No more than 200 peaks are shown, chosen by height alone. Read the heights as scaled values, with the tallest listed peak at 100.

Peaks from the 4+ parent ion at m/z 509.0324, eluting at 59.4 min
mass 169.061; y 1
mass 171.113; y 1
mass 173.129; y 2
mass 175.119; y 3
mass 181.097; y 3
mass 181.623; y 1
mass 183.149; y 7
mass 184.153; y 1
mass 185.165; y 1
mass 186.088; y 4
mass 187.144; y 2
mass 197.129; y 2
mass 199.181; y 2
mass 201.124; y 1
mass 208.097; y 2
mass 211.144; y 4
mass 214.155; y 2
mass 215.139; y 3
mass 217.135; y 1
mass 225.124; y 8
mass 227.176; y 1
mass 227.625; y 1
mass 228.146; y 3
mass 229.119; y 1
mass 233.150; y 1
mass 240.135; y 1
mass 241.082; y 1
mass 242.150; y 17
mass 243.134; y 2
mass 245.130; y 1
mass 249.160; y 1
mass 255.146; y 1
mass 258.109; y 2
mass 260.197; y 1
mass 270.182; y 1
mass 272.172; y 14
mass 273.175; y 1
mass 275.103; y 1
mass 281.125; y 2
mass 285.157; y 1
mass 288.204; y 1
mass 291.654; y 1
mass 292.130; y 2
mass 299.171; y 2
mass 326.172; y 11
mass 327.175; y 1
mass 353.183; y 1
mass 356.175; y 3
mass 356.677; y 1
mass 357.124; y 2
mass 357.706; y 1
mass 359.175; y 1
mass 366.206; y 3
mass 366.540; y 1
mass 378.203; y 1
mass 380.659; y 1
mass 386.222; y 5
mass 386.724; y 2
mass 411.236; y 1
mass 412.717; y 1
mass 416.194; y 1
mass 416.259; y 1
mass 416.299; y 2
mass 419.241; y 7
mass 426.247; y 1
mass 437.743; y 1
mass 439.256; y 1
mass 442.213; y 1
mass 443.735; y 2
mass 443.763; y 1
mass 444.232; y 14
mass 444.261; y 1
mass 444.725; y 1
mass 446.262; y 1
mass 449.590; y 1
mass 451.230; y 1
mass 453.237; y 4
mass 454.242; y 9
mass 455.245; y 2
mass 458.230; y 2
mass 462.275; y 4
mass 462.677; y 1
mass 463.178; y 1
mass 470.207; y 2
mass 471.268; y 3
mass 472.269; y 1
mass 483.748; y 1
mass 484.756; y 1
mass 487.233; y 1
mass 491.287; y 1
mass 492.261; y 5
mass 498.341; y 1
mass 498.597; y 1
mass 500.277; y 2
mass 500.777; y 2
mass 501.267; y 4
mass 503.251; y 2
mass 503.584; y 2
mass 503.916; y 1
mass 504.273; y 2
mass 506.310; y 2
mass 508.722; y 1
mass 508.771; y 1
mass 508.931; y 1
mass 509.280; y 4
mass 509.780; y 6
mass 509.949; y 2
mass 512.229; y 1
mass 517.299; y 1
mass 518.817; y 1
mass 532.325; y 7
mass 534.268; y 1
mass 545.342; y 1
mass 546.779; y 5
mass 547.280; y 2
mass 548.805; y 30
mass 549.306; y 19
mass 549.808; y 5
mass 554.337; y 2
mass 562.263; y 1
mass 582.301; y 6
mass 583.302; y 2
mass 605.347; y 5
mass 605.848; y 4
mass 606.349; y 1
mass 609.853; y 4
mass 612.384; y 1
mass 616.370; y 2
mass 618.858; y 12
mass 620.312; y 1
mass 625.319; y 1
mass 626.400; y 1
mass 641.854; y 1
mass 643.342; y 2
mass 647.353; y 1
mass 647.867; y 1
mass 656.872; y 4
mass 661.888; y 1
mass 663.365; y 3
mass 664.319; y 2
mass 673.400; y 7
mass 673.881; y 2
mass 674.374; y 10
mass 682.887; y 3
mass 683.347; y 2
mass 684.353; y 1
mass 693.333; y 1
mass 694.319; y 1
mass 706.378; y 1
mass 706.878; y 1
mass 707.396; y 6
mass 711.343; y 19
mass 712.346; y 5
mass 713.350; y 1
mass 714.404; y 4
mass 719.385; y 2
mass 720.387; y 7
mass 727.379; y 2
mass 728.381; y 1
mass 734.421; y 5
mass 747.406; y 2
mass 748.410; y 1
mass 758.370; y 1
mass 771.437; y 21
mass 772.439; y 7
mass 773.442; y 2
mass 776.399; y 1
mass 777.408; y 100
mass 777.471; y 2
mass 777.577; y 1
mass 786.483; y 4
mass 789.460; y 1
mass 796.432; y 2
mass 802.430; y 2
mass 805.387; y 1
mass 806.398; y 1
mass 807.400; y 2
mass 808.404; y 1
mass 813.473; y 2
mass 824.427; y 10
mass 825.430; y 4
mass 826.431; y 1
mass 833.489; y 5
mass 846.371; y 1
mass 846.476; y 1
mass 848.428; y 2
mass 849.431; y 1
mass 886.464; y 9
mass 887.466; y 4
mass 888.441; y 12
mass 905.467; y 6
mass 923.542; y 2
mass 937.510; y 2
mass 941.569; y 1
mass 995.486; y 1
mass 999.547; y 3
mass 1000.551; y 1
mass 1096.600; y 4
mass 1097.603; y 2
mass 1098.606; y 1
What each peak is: 416.30 -> y_3 | 545.34 -> y_4 | 771.44 -> y_6 | 386.22 -> y_6²⁺ | 886.46 -> y_7 | 443.74 -> y_7²⁺ | 999.55 -> y_8 | 500.28 -> y_8²⁺ | 1096.60 -> y_9 | 548.81 -> y_9²⁺ | 366.21 -> y_9³⁺ | 605.35 -> y_10²⁺ | 661.89 -> y_11²⁺ | 228.15 -> b_2 | 454.24 -> b_4 | 227.63 -> b_4²⁺ | 582.30 -> b_5 | 291.65 -> b_5²⁺ | 711.34 -> b_6 | 356.18 -> b_6²⁺ | 824.43 -> b_7 | 412.72 -> b_7²⁺ | 937.51 -> b_8 | 693.33 -> b_6-H2O | 694.32 -> b_6-NH3 | 807.40 -> b_7-NH3 | 426.25 -> a_4 | 683.35 -> a_6 | 796.43 -> a_7 | 326.17 -> internal PLD | 439.26 -> internal LPLD | 327.18 -> internal PLD iso1 | 356.68 -> b_6²⁺ iso1 | 366.54 -> y_9³⁺ iso1 | 386.72 -> y_6²⁺ iso1 | 455.25 -> b_4 iso1 | 500.78 -> y_8²⁺ iso1 | 549.31 -> y_9²⁺ iso1 | 549.81 -> y_9²⁺ iso2 | 583.30 -> b_5 iso1 | 605.85 -> y_10²⁺ iso1 | 606.35 -> y_10²⁺ iso2 | 684.35 -> a_6 iso1 | 712.35 -> b_6 iso1 | 713.35 -> b_6 iso2 | 772.44 -> y_6 iso1 | 773.44 -> y_6 iso2 | 808.40 -> b_7-NH3 iso1 | 825.43 -> b_7 iso1 | 826.43 -> b_7 iso2 | 887.47 -> y_7 iso1 | 1000.55 -> y_8 iso1 | 1097.60 -> y_9 iso1 | 1098.61 -> y_9 iso2
Likeliest peptide: RAPEQELLPLDPEEIRK
Estimated confidence: almost certain
PTMs: none
Precursor error: +2.5 ppm
Matched intensity: 34%
Measured neutral mass: 2032.100 Da

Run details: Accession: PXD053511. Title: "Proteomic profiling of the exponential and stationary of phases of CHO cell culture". The sample analysed here came from Cricetulus griseus. Conditions of this sample: strain: CHO-K1GS (non-antibody producing); material: cell pellet; medium: CD FortiCHO with 4 mM L-glutamine; treatment: cycloheximide before harvest; dose: 100 µg/ml for 5 min; time: 96 h (exponential phase). The enzyme used for digestion was trypsin. Setup: Orbitrap Eclipse, HCD.